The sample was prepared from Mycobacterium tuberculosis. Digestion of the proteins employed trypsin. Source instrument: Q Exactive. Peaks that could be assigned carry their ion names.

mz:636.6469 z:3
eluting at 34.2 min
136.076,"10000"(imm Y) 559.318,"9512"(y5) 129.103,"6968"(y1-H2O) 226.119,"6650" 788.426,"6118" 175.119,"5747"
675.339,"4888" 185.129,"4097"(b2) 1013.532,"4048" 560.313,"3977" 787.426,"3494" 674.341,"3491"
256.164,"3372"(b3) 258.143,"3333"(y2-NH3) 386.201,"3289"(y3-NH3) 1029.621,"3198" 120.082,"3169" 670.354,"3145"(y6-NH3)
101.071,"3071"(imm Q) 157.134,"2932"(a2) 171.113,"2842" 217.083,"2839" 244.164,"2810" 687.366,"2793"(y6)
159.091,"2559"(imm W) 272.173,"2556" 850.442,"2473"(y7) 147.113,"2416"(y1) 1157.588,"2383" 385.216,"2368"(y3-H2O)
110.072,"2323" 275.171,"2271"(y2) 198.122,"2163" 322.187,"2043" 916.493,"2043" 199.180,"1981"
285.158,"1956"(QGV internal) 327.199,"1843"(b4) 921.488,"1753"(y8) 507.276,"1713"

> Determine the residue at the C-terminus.
K = lysine.

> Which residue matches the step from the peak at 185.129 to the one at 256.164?
Delta = 71.035; match: alanine (A) (residue mass 71.037).

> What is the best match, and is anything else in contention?
#1 LAAAWGGSGSEAYQGVQQK, probability 0.99

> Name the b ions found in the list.
b2, b3 and b4.

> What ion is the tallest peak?
The peak at m/z 136.076 is assigned to imm Y, which represents the immonium ion of tyrosine.

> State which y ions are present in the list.
y1, y2, y5, y6, y7 and y8.